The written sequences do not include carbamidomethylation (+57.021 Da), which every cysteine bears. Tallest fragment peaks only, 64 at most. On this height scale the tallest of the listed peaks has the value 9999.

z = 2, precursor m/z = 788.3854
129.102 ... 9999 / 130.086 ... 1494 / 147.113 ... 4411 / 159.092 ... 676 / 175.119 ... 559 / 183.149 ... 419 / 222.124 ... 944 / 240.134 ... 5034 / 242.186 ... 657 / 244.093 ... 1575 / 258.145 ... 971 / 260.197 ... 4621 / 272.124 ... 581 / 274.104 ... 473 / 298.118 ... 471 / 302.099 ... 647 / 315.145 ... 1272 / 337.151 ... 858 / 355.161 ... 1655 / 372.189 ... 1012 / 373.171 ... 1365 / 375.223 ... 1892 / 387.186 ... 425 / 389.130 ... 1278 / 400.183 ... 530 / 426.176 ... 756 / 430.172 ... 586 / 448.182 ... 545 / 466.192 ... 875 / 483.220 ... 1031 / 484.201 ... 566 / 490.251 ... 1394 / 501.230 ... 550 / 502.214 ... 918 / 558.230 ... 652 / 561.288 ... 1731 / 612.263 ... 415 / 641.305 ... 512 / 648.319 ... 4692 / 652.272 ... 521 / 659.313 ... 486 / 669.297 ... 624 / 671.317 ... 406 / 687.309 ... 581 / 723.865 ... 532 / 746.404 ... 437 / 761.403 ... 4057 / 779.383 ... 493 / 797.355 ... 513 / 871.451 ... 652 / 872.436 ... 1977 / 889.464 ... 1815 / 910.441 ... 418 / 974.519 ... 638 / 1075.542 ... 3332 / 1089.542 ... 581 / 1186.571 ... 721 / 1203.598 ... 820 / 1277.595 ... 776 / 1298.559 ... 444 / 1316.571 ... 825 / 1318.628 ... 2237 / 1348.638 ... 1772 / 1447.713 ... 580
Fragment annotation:
147.113 y1 +K
260.197 y2 +L
375.223 y3 +D
490.251 y4 +D
561.288 y5 +A
648.319 y6 +S
761.403 y7 +L
889.464 y8 +Q
1075.542 y9 +W
1203.598 y10 +Q
1318.628 y11 +N[+0.9840]
723.865 y12++ +K
258.145 b2 +EK
373.171 b3 +N[+0.9840]
501.230 b4 +Q
687.309 b5 +W
1316.571 b11
129.102 y1-H2O
130.086 y1-NH3
242.186 y2-H2O
871.451 y8-H2O
872.436 y8-NH3
1186.571 y10-NH3
240.134 b2-H2O
355.161 b3-H2O
483.220 b4-H2O
484.201 b4-NH3
669.297 b5-H2O
797.355 b6-H2O
910.441 b7-H2O
1298.559 b11-H2O
659.313 a5
779.383 p-H2O++
244.093 internal-N[+0.9840]Q
274.104 internal-SAD
302.099 internal-ADD
315.145 internal-QW
372.189 internal-KN[+0.9840]Q
387.186 internal-LSAD
389.130 internal-SADD
430.172 internal-N[+0.9840]QW
558.230 internal-N[+0.9840]QWQ
159.092 imm. W
Best candidate: EKN[+0.9840]QWQLSADDLK [0.99]
Modified residues: deamidation on N3; Precursor mass error: -0.9 ppm; Protein match: 2',3'-cyclic-nucleotide 3'-phosphodiesterase (CNP, P09543); Protein positions: 163-175; Species: Homo sapiens; Observed mass: 1574.756 Da

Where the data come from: The sample was sourced from Homo sapiens. Digestion was done with trypsin. Fragmented by HCD.